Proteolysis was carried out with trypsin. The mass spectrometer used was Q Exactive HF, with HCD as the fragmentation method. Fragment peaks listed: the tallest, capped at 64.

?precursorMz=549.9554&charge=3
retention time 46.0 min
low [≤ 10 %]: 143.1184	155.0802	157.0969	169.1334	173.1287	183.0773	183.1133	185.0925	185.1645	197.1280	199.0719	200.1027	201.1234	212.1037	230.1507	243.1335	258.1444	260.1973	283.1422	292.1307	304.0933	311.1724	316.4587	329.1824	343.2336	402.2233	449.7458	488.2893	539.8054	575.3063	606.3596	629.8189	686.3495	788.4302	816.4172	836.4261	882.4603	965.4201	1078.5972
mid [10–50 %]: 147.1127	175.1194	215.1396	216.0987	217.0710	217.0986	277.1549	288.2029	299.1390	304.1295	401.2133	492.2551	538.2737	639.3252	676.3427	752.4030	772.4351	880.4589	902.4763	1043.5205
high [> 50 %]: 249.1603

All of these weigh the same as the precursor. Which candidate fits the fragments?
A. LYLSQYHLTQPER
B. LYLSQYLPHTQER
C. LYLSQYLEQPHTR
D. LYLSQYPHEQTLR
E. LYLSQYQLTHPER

Choice E, LYLSQYQLTHPER.

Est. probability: 0.99
Assigned peaks: 173.13 is int(LS-CO), 175.12 is y1+, 183.11 is int(LS-H2O), 197.13 is int(LT-H2O), 201.12 is int(LS), 215.14 is int(LT), 216.10 is int(SQ), 249.16 is a2+, 277.15 is b2+, 292.13 is int(QY), 311.17 is int(LSQ-H2O), 329.18 is int(LSQ), 401.21 is y3+, 538.27 is y4+, 629.82 is y10++, 639.33 is y5+, 686.35 is y11++, 752.40 is y6+, 880.46 is y7+, 1043.52 is y8+